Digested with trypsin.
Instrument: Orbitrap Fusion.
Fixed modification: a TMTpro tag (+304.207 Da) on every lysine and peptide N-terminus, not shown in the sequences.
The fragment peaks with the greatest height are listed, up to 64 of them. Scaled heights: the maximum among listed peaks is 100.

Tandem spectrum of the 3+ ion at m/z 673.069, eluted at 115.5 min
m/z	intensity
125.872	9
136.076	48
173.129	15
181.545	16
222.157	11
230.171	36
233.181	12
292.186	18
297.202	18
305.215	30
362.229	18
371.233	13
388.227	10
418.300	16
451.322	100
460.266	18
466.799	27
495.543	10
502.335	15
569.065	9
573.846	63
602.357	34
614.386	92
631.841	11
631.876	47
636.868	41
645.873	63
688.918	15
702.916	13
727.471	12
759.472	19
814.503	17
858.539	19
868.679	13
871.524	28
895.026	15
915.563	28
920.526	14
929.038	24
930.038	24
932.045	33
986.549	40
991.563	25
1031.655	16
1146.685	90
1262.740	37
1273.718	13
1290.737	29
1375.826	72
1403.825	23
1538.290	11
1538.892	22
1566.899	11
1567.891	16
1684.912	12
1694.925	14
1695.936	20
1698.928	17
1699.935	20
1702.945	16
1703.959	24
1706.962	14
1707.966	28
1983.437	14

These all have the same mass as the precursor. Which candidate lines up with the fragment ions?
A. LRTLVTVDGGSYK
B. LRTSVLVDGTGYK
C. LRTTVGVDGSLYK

Option C. b and y ions matched in the spectrum: 5 for A, 5 for B and 16 for C.

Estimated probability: 99%
Fragment matches:
136.076 imm Y
305.215 whole tag
418.300 b1
451.322 y1
466.799 b6++
573.846 b8++
602.357 b9++
614.386 y2
636.868 b10-H2O++
645.873 b10++
727.471 y3
759.472 b4-NH3
814.503 y4
858.539 b5-NH3
871.524 y5
915.563 b6-NH3
986.549 y6
1031.655 b7
1146.685 b8
1262.740 a10
1273.718 b10-NH3
1290.737 b10
1375.826 a11
1403.825 b11
1538.892 a12
1566.899 b12
1567.891 b12 13C